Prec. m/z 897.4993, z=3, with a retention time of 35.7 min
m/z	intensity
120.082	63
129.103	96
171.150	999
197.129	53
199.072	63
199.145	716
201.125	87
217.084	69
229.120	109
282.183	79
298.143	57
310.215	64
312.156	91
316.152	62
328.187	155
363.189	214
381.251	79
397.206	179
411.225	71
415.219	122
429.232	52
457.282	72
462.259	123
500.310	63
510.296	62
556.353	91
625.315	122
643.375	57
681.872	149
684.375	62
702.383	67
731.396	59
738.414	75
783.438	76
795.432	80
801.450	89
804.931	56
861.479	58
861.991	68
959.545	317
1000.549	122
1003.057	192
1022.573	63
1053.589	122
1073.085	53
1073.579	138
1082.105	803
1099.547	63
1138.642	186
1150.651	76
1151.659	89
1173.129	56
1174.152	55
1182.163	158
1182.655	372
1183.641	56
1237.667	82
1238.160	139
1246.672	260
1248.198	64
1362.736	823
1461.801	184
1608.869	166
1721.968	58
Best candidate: VVESLGTSPVLFVPDKNLGLYVSEK
Confidence in the match: 99%
Not ruled out: n/a
Modified residues: none
Theoretical neutral mass: 2689.4578 Da
Precursor mass error: +6.8 ppm
Share of listed intensity explained: 88%
Backbone bonds with an ion: 17 of 24
Observed mass: 2689.476 Da
Order not fixed by the main ion series: P9-V10, P14-D15, K16-L18, S23-K25
Labelled peaks:
363.189	y3
462.259	y4
625.315	y5
738.414	y6
795.432	y7
1150.651	y10
1362.736	y12
681.872	y12 2+
1461.801	y13
731.396	y13 2+
1608.869	y14
804.931	y14 2+
1721.968	y15
861.479	y15 2+
959.545	y17 2+
1003.057	y18 2+
1053.589	y19 2+
1082.105	y20 2+
1138.642	y21 2+
1182.163	y22 2+
1246.672	y23 2+
199.145	b2
328.187	b3
415.219	b4
129.103	y1-H2O
1073.085	y20-H2O 2+
1073.579	y20-NH3 2+
1173.129	y22-H2O 2+
1237.667	y23-H2O 2+
1238.160	y23-NH3 2+
397.206	b4-H2O
510.296	b5-H2O
171.150	a2
197.129	PV internal
199.072	ES-H2O internal
201.125	SL internal
217.084	ES internal
229.120	VE internal
298.143	VES-H2O internal
310.215	PVL internal
312.156	VPD internal
316.152	VES internal
457.282	PVLF internal
556.353	PVLFV internal
120.082	immonium F
1151.659	y10 13C
1182.655	y22 2+ 13C

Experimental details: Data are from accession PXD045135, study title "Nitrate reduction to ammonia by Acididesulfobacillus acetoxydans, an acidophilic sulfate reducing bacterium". Sample species: Acididesulfobacillus acetoxydans. Cleavage enzyme: trypsin. Acquired on Orbitrap Exploris 480 with HCD.